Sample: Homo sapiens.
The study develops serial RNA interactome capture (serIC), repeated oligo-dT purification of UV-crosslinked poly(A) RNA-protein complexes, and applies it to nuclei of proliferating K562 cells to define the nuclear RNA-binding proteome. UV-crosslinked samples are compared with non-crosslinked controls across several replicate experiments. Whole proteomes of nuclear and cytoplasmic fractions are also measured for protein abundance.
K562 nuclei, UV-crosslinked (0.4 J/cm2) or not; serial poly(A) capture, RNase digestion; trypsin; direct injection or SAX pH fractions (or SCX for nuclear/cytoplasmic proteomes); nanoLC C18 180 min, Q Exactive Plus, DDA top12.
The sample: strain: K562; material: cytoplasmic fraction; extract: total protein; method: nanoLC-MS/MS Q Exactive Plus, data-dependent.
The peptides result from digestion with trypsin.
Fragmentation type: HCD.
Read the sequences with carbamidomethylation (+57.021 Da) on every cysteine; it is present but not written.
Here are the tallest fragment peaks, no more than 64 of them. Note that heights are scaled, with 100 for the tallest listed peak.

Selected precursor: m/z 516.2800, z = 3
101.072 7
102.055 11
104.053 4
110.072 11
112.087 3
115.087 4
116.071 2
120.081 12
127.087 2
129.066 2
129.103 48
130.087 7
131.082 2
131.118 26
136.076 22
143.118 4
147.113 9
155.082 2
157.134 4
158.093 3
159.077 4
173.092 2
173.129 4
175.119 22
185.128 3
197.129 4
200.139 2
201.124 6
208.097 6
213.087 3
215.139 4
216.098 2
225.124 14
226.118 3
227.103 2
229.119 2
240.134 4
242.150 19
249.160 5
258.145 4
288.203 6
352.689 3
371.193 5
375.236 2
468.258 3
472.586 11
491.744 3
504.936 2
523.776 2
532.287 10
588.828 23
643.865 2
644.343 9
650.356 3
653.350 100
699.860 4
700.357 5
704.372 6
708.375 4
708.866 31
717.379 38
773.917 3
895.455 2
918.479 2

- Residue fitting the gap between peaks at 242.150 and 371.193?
  Difference 129.043, in line with glutamate (E) (residue mass 129.043).

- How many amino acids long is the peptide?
  The peptide has 12 residues.

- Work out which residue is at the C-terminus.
  Arginine (R).

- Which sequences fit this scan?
  LQELQRENTFLR, probability 0.90

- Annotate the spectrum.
  imm. Q 101.072 | imm. E 102.055 | imm. R-NH3 112.087 | imm. F 120.081 | y1-NH3+ 158.093 | y1+ 175.119 | int. NT 216.098 | b2-NH3+ 225.124 | b2+ 242.150 | y2+ 288.203 | b3+ 371.193 | y7++ 468.258 | y8-NH3++ 523.776 | y8++ 532.287 | y9++ 588.828 | y10-H2O++ 644.343 | y10++ 653.350 | y11-H2O++ 708.375 | y11-NH3++ 708.866 | y11++ 717.379 | precursor++ 773.917 | y7-NH3+ 918.479

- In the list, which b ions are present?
  b2 and b3.

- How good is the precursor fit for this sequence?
  Since the calculated m/z is 516.2827, the error works out to -5.3 ppm.